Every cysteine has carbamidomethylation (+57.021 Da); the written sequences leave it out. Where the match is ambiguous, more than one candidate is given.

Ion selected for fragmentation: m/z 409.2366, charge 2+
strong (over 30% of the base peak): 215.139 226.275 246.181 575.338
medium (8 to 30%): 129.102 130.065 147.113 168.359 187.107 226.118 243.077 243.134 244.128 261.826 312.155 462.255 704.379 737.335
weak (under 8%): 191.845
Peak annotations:
ion	m/z
y1 +K	147.113
y2 +V	246.181
y4 +SE	462.255
y5 +L	575.338
y6 +E	704.379
b2 +LE	243.134
y1-H2O	129.102
a2	215.139
Top hit: LELSEVK [99%]
Formula: C36H64N8O13
Error: -0.8 ppm
Bonds covered: 5 of 6
Measured neutral mass: 816.459 Da
Order not fixed by the main ion series: S4-E5

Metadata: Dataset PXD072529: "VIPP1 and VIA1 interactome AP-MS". The study covers Synechocystis sp. PCC 6803 and Chlamydomonas reinhardtii. Experimental condition: extract: co-immunoprecipitation eluate, in-gel trypsin digest. Proteins were proteolysed with trypsin. How were the ions fragmented? By HCD.